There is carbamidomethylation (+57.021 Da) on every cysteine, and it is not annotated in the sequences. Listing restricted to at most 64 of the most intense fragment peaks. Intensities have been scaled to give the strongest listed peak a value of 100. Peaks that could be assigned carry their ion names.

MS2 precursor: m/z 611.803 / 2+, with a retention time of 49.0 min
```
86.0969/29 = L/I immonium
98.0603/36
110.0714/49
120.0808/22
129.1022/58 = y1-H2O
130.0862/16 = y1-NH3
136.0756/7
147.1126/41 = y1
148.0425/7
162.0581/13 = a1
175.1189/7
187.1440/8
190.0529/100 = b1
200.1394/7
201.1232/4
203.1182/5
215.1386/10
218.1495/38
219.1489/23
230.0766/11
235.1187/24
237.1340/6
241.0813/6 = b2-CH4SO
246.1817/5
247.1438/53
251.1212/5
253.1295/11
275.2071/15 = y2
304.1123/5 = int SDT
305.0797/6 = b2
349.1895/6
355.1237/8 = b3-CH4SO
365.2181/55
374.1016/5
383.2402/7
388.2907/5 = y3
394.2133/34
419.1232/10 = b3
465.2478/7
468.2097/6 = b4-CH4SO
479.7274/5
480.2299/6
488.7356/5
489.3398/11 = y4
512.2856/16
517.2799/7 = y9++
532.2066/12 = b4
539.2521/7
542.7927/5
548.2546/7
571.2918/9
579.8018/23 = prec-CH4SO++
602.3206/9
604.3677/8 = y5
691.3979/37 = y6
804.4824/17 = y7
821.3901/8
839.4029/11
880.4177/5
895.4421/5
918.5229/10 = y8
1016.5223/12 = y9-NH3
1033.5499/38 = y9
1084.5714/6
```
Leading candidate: [+42.0106]-M[+15.9949]DNLSDTLKK (prob. 99%)
PTMs: acetylation on the N-terminus and oxidation on M1; Molecular formula: C50H87N13O20S; Calculated monoisotopic mass: 1221.5911 Da; Backbone bonds with an ion: 9 of 9

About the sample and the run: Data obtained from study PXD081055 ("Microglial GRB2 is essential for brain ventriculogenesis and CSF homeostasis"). The sample was sourced from Mus musculus. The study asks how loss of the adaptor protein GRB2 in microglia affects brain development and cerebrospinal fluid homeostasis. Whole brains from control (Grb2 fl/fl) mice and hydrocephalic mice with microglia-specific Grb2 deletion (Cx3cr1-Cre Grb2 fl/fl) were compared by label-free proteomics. Experimental condition: material: whole brain; genotype: wild type (Grb2 fl/fl control). Digestion enzyme: trypsin. Spectra were recorded on Q Exactive Plus using HCD fragmentation.